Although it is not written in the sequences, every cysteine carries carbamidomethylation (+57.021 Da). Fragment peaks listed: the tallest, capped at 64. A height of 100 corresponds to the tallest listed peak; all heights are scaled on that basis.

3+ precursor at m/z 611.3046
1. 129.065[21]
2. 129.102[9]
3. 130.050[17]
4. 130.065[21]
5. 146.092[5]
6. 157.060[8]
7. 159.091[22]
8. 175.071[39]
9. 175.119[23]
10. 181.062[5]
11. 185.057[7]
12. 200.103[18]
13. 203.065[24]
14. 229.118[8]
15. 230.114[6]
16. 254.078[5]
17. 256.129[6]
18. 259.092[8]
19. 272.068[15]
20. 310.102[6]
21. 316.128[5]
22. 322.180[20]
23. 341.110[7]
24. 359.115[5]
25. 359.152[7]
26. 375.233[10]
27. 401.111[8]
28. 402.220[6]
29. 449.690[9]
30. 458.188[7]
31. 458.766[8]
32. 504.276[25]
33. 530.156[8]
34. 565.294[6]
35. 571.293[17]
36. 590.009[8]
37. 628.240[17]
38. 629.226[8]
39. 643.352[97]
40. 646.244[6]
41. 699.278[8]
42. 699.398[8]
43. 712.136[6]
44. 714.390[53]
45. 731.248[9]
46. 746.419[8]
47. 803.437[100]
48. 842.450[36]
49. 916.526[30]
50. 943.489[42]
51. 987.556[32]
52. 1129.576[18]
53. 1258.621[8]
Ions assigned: 175.119 y1 +R, 375.233 y3 +SL, 504.276 y4 +E, 746.419 y5 +K(gg), 803.437 y6 +G, 402.220 y6²⁺, 916.526 y7 +L, 458.766 y7²⁺, 987.556 y8 +A, 643.352 y11²⁺ +VAQ, 646.244 b5, 272.068 b2-NH3, 401.111 b3-NH3, 530.156 b4-NH3, 628.240 b5-H2O, 629.226 b5-NH3, 699.278 b6-H2O, 200.103 int. AQ, 229.118 int. EV, 259.092 int. EE
Candidates, best first:
  QCEEVAQALGK(gg)ESLR - confident
Modifications: a diglycine remnant of ubiquitin on K11
Calculated monoisotopic mass: 1830.8894 Da
Mass error: +1.4 ppm
Matched intensity: 48%
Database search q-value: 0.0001
Order not shown by the fragments: Q1-E4, A6-Q7, S13-L14

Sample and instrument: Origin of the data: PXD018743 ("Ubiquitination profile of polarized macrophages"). Species of origin: Mus musculus. Sample conditions: material: macrophages; treatment: vehicle (PBS); extract: K-ε-GG ubiquitin remnant peptide enrichment. Enzyme: trypsin. Tandem mass spectra were obtained on Q Exactive by means of HCD fragmentation.